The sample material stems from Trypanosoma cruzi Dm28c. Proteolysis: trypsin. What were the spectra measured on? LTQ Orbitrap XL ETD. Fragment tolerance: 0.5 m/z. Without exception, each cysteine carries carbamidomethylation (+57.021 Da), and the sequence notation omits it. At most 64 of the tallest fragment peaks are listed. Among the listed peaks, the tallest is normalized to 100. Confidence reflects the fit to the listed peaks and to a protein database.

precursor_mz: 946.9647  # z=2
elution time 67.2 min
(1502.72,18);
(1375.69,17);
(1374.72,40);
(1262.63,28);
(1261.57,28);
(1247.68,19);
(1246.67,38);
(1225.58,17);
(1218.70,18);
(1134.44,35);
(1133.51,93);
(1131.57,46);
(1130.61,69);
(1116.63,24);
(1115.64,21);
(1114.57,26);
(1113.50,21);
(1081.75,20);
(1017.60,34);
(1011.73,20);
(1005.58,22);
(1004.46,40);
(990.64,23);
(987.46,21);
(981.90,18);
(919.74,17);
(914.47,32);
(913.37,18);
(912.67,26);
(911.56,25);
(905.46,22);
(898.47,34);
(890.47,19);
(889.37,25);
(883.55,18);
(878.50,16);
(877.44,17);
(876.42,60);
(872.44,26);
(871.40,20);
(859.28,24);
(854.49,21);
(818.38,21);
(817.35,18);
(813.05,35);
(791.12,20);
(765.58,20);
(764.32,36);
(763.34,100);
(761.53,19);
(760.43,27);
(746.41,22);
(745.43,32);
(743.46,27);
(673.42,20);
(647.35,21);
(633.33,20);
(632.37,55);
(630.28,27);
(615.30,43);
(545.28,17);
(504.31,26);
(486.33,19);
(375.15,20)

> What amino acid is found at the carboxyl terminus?
The residue is lysine (K).

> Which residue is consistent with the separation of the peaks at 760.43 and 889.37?
The gap comes to 128.94. The residue that fits is glutamate (E), residue mass 129.04.

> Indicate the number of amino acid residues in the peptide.
15 residues in total.

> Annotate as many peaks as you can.
375.15,y3
504.31,y4
632.37,y5
763.34,y6
876.42,y7
1004.46,y8
1133.51,y9
1246.67,y10
1374.72,y11
1502.72,y12
647.35,b5
760.43,b6
889.37,b7
1017.60,b8
1130.61,b9
1261.57,b10
486.33,y4-H2O
987.46,y8-NH3
630.28,b5-NH3
743.46,b6-NH3
871.40,b7-H2O
872.44,b7-NH3
1113.50,b9-NH3
615.30,y5-NH3 or y10-H2O++
633.33,y5 isotope
764.32,y6 isotope
877.44,y7 isotope
1005.58,y8 isotope
1131.57,b9 isotope
1134.44,y9 isotope
1247.68,y10 isotope
1262.63,b10 isotope
1375.69,y11 isotope

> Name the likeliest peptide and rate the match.
NYLQQLEQIMQENNK
Estimated confidence: 99%

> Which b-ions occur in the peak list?
b5, b6, b7, b8, b9 and b10.